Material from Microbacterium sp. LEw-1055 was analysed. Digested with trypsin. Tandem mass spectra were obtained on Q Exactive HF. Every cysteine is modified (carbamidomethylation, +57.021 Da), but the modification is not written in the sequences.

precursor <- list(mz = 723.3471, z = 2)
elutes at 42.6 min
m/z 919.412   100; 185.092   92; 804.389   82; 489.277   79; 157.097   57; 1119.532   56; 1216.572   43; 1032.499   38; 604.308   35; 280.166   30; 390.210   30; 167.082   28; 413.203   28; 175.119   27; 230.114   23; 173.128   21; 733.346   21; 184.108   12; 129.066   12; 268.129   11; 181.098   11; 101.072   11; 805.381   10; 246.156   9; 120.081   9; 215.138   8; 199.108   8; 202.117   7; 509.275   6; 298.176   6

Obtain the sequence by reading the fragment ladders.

The precursor, m/z 723.3471 with charge state 2+, has neutral mass 1444.680 Da.

y ions in order from the C-terminus, measured from water plus a proton (19.018):
y1 175.119: +156.101 = R
y2 246.156: +71.037 = A
y4 390.210: +144.054 = maybe G + S; order not shown
y5 489.277: +99.067 = V
y6 604.308: +115.031 = D
y7 733.346: +129.038 = E
y8 804.389: +71.043 = A
y9 919.412: +115.023 = D
y10 1032.499: +113.087 = L/I
y11 1119.532: +87.033 = S
y12 1216.572: +97.040 = P
Spacing between the final y ion and MH+: 229.11 = maybe Q + T; order not shown

The b ladder begins at 1.007 (a proton) and is read from the N-terminus:
b? 129.066: +128.059 = maybe Q, or A + G; order not shown
b? 230.114: +101.048 = T

These singly charged ions give only part of the sequence: [128.059]TPSLDAEDV[144.054]AR. Any L could be I.

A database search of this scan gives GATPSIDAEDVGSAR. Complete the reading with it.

128.059 Da is GA, whose residues add up to 128.059.
144.054 Da is GS, whose residues add up to 144.053.
The peptide's calculated mass is 1444.679 Da.

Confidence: very high
Ions assigned: 101.072 is a2, 129.066 is b2, 157.097 is internal-VG, 167.082 is internal-PS-H2O, 175.119 is y1, 181.098 is internal-TP-H2O, 185.092 is internal-PS, 199.108 is internal-TP, 202.117 is a3, 230.114 is b3, 246.156 is y2, 280.166 is internal-PSI-H2O, 298.176 is internal-PSI, 390.210 is y4, 413.203 is internal-PSID, 489.277 is y5, 509.275 is b6-H2O, 604.308 is y6, 733.346 is y7, 804.389 is y8, 919.412 is y9, 1032.499 is y10, 1119.532 is y11, 1216.572 is y12